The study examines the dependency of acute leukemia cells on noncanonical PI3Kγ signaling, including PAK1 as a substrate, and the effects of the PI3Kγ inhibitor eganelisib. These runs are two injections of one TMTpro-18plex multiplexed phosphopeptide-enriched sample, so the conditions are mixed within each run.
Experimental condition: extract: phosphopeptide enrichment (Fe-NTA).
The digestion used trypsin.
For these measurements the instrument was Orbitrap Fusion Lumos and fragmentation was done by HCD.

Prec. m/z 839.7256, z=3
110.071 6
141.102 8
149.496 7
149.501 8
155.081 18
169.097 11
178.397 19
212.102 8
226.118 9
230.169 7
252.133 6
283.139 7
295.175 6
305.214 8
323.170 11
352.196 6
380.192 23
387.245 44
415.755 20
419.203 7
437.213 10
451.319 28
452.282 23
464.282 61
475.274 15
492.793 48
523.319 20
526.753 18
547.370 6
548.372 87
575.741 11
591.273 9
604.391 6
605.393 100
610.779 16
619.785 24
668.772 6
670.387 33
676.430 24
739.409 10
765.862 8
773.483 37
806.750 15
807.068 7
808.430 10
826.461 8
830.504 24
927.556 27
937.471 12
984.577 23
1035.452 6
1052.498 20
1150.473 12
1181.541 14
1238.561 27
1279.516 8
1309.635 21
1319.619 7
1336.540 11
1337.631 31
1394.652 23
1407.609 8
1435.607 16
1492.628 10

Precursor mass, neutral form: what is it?
2516.155 Da, obtained as 3 × (m/z − 1.00728).

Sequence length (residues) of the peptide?
18 residues long.

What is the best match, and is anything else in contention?
(+304.21)-FAFS(+79.97)S(+79.97)EDEGVGPGPAGPK(+304.21) (0.99)

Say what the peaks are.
{"605.39": "y3", "548.37": "y2", "464.28": "y7 2+", "492.79": "y8 2+", "387.25": "y5 2+", "773.48": "y5", "670.39": "b3", "451.32": "y1", "927.56": "y7", "830.50": "y6", "676.43": "y4", "380.19": "int(PGPAG)", "452.28": "b1", "984.58": "y8", "523.32": "b2", "415.76": "y6 2+", "155.08": "int(GP)", "1435.61": "b10-H3PO4", "1150.47": "b7-H3PO4", "323.17": "int(PGPA)", "169.10": "int(PA)", "1336.54": "b9-H3PO4", "739.41": "b4-H3PO4", "1492.63": "b11-H3PO4", "226.12": "int(GPA)", "141.10": "int(PA-CO)", "1279.52": "b8-H3PO4", "212.10": "int(GPG)", "305.21": "tag ion", "283.14": "int(GPAG)", "807.07": "parent-H3PO4 3+", "1035.45": "b6-H3PO4", "252.13": "int(PGP)"}

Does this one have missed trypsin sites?
There are none.